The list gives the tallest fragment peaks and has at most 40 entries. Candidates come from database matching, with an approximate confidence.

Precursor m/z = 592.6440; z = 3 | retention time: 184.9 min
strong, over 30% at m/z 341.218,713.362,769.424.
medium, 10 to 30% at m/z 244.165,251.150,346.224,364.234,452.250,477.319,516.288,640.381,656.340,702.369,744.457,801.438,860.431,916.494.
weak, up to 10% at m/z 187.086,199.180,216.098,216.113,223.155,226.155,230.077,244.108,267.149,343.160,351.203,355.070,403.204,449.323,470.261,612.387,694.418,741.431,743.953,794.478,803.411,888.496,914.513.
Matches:
#1 HLLLYEFFGWEPPK (prob. 0.99)
PTMs: none | Molecular formula: C90H122N18O20 | Cleavages seen: 11 of 13 | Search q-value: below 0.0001 | Protein match: Glutamate--tRNA ligase (gltX, Q9F724) | Residues: 232-245
Interpreted peaks:
- 341.218: y3+
- 769.424: b6+
- 713.362: y6+
- 477.319: b4+
- 244.165: y2+
- 251.150: b2+
- 860.431: y7+
- 916.494: b7+
- 364.234: b3+
- 640.381: b5+
- 452.250: y4-H2O+
- 656.340: y5+
- 346.224: b3-H2O+
- 244.108: int. GW
- 223.155: a2+
- 612.387: a5+
- 470.261: y4+
- 216.113: int. GW-CO
- 449.323: a4+
- 741.431: a6+
- 888.496: a7+
- 226.155: y2-H2O+

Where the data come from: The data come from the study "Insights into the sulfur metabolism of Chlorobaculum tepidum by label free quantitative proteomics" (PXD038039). The material is from Chlorobaculum tepidum TLS. Experimental condition: material: whole cell lysate; time: 40 hours post incubation. Digestion enzyme: trypsin. Acquired with HCD fragmentation.